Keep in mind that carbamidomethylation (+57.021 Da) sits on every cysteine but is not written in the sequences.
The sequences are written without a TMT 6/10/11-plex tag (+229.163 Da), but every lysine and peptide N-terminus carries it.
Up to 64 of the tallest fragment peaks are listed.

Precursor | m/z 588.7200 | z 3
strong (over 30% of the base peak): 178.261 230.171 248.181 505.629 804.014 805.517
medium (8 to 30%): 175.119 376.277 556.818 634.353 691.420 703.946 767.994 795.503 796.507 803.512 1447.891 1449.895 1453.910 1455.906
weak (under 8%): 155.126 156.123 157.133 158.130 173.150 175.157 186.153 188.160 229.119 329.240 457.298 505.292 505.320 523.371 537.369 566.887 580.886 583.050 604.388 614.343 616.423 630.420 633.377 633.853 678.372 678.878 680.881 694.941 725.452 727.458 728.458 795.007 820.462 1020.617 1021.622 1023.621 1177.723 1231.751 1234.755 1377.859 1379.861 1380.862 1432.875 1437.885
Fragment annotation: y1 376.277, y2 505.320, y3 604.388, y4 691.420, y5 820.462, y6 1177.723, b3++ 537.369, b4++ 580.886, b5++ 630.420, b6++ 694.941, precursor-NH3+++ 583.050, intact tag 230.171
Sequence: KKESVEK
How sure: probable
Formula: C68[13C]16H146N14[15N]4O21
Precursor mass error: +3.0 ppm
Intensity explained: 15%
Backbone bonds with an ion: 6 of 6
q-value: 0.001
Neutral mass: 1763.138 Da
Stretches of unproven order: none

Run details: The sample was obtained from Cricetulus griseus. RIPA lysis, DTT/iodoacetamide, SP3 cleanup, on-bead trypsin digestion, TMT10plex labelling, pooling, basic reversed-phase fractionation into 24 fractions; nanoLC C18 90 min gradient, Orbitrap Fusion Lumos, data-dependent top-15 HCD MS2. Sample conditions: tmt channels: CHO-K1-IgG cells, CHL-YN-IgG cells, lung tissue (triplicates); fraction: 24. Protein digestion was performed with trypsin. Mass spectrometer Orbitrap Fusion Lumos, fragmentation HCD.